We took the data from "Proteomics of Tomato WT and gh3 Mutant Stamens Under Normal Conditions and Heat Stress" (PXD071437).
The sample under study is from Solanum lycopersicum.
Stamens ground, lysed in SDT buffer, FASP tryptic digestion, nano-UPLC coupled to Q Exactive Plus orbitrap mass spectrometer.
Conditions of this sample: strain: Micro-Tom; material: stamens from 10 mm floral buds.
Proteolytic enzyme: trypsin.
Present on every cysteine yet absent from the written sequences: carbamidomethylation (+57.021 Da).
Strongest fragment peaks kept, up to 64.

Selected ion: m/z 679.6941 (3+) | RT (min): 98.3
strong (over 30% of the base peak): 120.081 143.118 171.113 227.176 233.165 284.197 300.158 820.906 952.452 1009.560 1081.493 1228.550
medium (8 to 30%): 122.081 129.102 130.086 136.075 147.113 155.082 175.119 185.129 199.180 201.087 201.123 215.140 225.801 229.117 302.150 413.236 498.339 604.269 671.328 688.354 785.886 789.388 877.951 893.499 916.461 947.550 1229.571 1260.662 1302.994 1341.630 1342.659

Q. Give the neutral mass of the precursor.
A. Subtract 1.00728 from the m/z and multiply the result by 3: 2036.060 Da.

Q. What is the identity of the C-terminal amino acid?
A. Residue: arginine (R).

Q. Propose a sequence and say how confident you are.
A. AVLLAEVLFEYGKGENER (very strong)

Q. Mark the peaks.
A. 120.081 [immonium F], 136.075 [immonium Y], 143.118 [a2], 171.113 [b2], 175.119 [y1], 185.129 [internal-LA], 199.180 [internal-LL-CO], 201.087 [internal-AE], 201.123 [internal-EV-CO], 227.176 [internal-LL], 229.117 [internal-EV], 284.197 [b3], 300.158 [internal-AEV], 604.269 [y5], 671.328 [y11++], 789.388 [y7], 820.906 [y14++], 952.452 [y8], 1081.493 [y9], 1228.550 [y10], 1341.630 [y11]

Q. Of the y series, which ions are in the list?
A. y1, y5, y7, y8, y9, y10, y11 and y14.

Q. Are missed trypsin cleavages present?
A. Uncut after K13; total 1.

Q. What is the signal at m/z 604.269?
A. The peak at m/z 604.269 is assigned to y5, which represents the last 5 residues (GENER), charge 1+.